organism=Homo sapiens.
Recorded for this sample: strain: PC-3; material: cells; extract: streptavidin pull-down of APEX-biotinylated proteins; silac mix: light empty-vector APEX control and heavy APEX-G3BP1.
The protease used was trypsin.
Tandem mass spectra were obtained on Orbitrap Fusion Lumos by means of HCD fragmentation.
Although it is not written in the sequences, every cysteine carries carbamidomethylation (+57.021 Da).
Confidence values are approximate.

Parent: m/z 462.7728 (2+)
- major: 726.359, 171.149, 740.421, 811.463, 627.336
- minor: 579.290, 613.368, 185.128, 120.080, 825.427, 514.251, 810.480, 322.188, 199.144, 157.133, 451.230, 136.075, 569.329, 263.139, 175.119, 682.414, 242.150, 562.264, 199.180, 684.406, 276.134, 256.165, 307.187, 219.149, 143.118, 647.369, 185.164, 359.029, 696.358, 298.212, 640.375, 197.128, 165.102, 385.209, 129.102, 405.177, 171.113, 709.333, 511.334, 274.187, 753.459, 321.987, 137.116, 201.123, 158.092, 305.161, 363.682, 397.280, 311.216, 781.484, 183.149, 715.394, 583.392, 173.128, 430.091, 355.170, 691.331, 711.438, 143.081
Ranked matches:
1) IALLEEAR(+10.01), probability 0.99
Modified residues: a heavy SILAC label on R8
Formula: C34[13C]6H71N7[15N]4O13
Calculated monoisotopic mass: 923.5316 Da
Precursor error: -0.5 ppm
Bonds covered: 7 of 7
Precursor neutral mass: 923.531 Da
Order not fixed by the main ion series: none
Peak identities:
740.421  b7
811.463  y7
627.336  y5
185.128  b2
514.251  y4
157.133  a2
256.165  y2
298.212  b3
385.209  y3